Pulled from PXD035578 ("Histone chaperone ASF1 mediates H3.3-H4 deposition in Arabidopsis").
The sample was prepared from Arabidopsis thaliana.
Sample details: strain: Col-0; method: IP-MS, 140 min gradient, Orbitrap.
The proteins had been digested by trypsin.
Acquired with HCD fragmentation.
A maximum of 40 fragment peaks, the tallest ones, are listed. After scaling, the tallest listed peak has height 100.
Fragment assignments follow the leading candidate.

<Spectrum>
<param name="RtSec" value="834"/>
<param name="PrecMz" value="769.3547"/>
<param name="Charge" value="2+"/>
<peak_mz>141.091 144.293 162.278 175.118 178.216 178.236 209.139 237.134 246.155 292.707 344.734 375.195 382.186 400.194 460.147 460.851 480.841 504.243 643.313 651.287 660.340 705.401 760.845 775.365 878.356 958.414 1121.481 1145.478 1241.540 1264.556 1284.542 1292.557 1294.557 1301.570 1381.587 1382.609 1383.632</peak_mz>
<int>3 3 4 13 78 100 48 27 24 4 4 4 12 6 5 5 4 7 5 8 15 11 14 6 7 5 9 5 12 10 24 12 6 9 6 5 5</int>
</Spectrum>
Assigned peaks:
209.139	a2
237.134	b2
246.155	y2
1284.542	y10-NH3
660.340	y5
760.845	precursor-NH3^2+
175.118	y1
382.186	b3-H2O
1292.557	b10
1264.556	a10
1301.570	y10
1121.481	y9-NH3
651.287	y10^2+
504.243	y4
878.356	b7
400.194	b3
775.365	y6
1382.609	y11-H2O
958.414	y8-NH3
643.313	y5-NH3
375.195	y3
Call: HVYYAEDREEAR
Confidence: confident
PTMs: none | Monoisotopic mass: 1536.6957 Da | Error: -0.6 ppm | Share of listed intensity explained: 51% | Bonds covered: 8 of 11 | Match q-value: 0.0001 | Protein match: Probable U3 small nucleolar RNA-associated protein 11 (At3g60360, Q9M223) | Taxon: Arabidopsis thaliana | Stretches of unproven order: H1-V2, Y4-E6